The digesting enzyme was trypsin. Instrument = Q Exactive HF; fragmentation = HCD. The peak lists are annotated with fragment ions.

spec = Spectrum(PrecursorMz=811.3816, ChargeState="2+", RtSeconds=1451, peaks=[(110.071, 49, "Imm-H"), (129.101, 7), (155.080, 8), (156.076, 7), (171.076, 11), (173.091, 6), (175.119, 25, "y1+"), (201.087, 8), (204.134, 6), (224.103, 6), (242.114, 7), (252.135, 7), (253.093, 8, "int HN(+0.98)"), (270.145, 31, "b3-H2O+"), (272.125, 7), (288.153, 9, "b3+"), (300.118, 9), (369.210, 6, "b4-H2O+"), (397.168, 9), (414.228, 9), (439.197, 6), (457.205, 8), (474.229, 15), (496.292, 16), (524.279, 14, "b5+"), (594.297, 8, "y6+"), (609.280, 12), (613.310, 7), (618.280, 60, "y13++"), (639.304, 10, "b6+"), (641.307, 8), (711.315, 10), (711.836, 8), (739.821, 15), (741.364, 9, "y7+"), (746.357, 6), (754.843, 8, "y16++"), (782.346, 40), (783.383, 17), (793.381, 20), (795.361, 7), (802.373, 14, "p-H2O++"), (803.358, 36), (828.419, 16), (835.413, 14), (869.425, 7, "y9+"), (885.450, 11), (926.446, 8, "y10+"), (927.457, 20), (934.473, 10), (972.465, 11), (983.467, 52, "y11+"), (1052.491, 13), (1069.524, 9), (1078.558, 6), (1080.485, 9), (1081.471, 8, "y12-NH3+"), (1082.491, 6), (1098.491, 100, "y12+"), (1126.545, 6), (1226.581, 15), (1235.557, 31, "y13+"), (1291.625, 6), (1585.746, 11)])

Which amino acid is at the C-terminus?
Residue: arginine (R).

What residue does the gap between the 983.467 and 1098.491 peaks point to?
A gap of 115.024 fits asparagine (N) with deamidation, residue mass 115.027.

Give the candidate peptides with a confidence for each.
LSSVHN(+0.98)GGGAFGAAGYR - 0.99

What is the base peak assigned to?
The ion observed at m/z 1098.491 is y12+. It represents the last 12 residues (NGGGAFGAAGYR), charge 1+.

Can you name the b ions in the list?
b3, b5 and b6.

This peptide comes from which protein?
Plakophilin-3 (PKP3, Q08DQ0), residues 132 to 148.